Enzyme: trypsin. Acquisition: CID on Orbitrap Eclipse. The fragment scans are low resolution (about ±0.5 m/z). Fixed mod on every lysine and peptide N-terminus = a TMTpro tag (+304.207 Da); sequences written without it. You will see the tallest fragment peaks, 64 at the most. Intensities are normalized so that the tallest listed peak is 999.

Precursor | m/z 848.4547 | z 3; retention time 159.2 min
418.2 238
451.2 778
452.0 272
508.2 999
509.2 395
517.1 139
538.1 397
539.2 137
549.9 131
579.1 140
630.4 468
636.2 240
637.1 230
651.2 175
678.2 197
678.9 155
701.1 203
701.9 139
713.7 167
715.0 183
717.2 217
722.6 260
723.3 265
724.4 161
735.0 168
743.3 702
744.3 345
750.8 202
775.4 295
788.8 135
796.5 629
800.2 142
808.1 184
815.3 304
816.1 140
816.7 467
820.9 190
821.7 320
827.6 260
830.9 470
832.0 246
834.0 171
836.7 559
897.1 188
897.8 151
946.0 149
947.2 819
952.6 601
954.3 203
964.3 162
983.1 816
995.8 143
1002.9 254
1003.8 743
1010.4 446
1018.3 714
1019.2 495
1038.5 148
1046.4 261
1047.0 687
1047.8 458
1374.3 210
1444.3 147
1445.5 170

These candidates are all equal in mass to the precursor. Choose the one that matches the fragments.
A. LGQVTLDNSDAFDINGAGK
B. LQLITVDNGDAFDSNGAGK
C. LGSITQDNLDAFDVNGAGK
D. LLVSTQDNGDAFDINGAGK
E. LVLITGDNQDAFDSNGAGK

Choice E (LVLITGDNQDAFDSNGAGK). Per candidate, the matched b and y ions number 6 for A, 9 for B, 8 for C, 8 for D and 13 for E.

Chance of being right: 0.99
Ion assignments: b1+ 418.2, y1+ 451.2, y1+ iso1 452.0, y2+ 508.2, y2+ iso1 509.2, b2+ 517.1, y3+ 579.1, b3+ 630.4, y4+ 636.2, b11++ 723.3, b4+ 743.3, b4+ iso1 744.3, b12++ 796.5, y13++ 821.7, b14++ 897.8, y7+ 952.6, b15++ 954.3, b16++ 983.1, b17++ 1018.3, b18++ 1047.0